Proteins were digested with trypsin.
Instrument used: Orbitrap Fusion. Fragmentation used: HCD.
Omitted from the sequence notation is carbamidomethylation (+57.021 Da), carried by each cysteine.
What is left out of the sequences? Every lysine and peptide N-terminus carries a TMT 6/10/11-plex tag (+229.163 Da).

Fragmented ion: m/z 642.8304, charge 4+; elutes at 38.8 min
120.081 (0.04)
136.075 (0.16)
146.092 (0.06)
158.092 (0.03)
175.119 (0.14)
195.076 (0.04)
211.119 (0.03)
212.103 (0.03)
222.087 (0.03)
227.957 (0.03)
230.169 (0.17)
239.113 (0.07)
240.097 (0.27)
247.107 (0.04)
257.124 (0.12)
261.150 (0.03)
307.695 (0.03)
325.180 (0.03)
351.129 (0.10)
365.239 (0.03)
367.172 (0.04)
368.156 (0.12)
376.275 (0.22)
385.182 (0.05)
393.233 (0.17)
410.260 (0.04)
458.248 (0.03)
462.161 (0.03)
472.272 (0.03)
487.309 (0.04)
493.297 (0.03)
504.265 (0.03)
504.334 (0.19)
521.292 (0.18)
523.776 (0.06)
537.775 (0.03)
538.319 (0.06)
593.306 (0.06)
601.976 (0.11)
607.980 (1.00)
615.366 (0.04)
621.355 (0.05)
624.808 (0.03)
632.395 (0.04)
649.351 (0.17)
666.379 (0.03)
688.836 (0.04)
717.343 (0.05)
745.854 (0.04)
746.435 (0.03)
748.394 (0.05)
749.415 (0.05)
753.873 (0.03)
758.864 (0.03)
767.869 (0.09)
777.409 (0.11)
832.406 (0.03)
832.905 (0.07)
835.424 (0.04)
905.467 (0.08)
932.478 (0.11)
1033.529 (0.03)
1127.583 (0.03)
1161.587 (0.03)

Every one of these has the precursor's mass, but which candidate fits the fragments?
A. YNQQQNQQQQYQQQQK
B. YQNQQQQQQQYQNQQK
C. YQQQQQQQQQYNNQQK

(C)
The b and y ions that match come to 4 for A, 6 for B and 11 for C.

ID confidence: 99%
Marked peaks: 136.075 (immonium Y); 230.169 (cleaved tag); 365.239 (a1); 376.275 (y1); 385.182 (int(QQQ)); 393.233 (b1); 487.309 (y2-NH3); 493.297 (a2); 504.265 (b2-NH3); 504.334 (y2); 521.292 (b2); 615.366 (y3-NH3); 621.355 (a3); 632.395 (y3); 649.351 (b3); 746.435 (y4); 749.415 (a4); 777.409 (b4); 905.467 (b5); 1033.529 (b6); 1161.587 (b7)